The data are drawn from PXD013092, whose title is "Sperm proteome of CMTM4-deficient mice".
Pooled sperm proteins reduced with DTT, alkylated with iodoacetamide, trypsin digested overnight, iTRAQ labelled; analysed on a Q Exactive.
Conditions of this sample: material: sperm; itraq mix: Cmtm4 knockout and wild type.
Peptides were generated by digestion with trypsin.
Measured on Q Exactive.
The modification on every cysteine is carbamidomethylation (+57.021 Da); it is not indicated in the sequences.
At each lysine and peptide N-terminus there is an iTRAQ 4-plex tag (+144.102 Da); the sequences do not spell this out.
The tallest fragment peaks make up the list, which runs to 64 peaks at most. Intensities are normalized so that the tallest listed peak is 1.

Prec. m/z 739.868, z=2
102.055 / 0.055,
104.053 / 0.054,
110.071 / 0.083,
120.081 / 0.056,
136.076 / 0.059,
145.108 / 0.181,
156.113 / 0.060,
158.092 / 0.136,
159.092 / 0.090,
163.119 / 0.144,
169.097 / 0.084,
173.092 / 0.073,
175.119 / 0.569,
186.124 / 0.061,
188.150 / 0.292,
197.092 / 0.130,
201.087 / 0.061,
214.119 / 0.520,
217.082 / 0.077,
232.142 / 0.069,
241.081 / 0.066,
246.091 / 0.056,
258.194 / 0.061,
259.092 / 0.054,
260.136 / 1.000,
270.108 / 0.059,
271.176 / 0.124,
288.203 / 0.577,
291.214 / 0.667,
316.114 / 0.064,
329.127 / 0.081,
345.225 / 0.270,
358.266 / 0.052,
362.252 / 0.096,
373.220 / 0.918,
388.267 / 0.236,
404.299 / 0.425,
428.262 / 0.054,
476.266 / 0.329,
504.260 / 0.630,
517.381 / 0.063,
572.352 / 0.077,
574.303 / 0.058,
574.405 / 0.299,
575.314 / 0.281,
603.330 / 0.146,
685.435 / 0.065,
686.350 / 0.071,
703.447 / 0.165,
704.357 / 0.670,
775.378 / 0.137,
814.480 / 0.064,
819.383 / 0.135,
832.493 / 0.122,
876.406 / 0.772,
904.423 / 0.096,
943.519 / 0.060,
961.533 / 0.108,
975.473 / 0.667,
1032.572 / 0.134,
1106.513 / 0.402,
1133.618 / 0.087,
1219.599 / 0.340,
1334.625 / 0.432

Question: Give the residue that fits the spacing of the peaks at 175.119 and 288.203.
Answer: The interval measures 113.084 and matches leucine or isoleucine (L/I), residue mass 113.084.

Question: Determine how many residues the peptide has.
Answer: 12 residues long.

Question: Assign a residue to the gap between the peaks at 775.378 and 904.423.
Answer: The spacing of 129.045 matches glutamate (E), whose residue mass is 129.043.

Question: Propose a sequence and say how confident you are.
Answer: DLMVGDEASELR (almost certain, 99%)

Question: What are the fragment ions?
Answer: 260.136 [b1], 373.220 [b2], 876.406 [y8], 704.357 [y6], 504.260 [b3], 288.203 [y2], 175.119 [y1], 1106.513 [y10], 1219.599 [y11], 476.266 [a3], 575.314 [y5], 345.225 [a2], 145.108 [intact tag], 603.330 [b4], 775.378 [b6], 158.092 [y1-NH3], 819.383 [y7], 271.176 [y2-NH3], 904.423 [b7], 217.082 [internal SE], 173.092 [internal EA-CO], 686.350 [y6-H2O], 232.142 [a1], 316.114 [internal DEA], 201.087 [internal EA], 102.055 [imm E], 104.053 [imm M]

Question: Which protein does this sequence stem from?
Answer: Actin-related protein 2 (Actr2, P61161), residues 54 to 65 (shared; other genes: 1).